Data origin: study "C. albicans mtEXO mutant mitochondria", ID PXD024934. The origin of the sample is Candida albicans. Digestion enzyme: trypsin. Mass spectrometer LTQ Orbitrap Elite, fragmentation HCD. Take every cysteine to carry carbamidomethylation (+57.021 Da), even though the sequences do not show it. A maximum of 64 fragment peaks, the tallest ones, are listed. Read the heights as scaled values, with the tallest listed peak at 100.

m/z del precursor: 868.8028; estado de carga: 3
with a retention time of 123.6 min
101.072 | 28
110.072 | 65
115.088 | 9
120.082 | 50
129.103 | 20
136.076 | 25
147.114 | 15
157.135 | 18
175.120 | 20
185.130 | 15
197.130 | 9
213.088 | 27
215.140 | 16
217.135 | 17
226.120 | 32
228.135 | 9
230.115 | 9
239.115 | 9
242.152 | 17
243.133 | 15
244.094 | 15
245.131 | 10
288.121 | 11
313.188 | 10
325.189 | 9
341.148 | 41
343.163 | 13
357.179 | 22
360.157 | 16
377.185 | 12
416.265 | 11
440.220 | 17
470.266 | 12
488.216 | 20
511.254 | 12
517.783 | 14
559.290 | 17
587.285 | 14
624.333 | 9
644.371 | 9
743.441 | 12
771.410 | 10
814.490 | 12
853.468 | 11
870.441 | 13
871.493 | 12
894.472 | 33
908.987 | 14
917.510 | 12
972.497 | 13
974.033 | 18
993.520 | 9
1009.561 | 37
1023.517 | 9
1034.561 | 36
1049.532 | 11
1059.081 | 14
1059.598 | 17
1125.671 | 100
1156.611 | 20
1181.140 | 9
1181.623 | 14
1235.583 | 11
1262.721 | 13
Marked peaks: 175.120 = y(1) +R, 416.265 = y(3) +LQ, 644.371 = y(5) +VE, 743.441 = y(6) +V, 814.490 = y(7) +A, 1125.671 = y(10) +PTL, 1262.721 = y(11) +H, 853.468 = y(15)^2, 917.510 = y(16)^2 +Q, 974.033 = y(17)^2 +I, 1009.561 = y(18)^2 +A, 1059.081 = y(19)^2 +V, 245.131 = b(2) +FP, 360.157 = b(3) +D, 488.216 = b(4) +Q, 587.285 = b(5) +V, 771.410 = b(7) +AI, 908.987 = y(16)-NH3^2, 972.497 = b(18)-NH3^2, 217.135 = a(2), 559.290 = a(5), 157.135 = int AI-CO, 185.130 = int AI, 197.130 = int TL-H2O, 213.088 = int PD, 215.140 = int TL, 228.135 = int QV, 239.115 = int TH, 242.152 = int IQ, 243.133 = int EL, 244.094 = int DQ, 313.188 = int AIQ, 341.148 = int PDQ, 343.163 = int DQV, 440.220 = int PDQV, 470.266 = int VELQ, 511.254 = int PDQVA, 101.072 = immonium Q, 110.072 = immonium H, 120.082 = immonium F
Call: FPDQVAIQLNDTHPTLAVVELQR (high)
Modified residues: none | Share of listed intensity explained: 68% | Protein's organism: Candida albicans | Measured neutral mass: 2603.387 Da | Stretches of unproven order: F1-P2, L9-T12, P14-L16, V19-E20, L21-Q22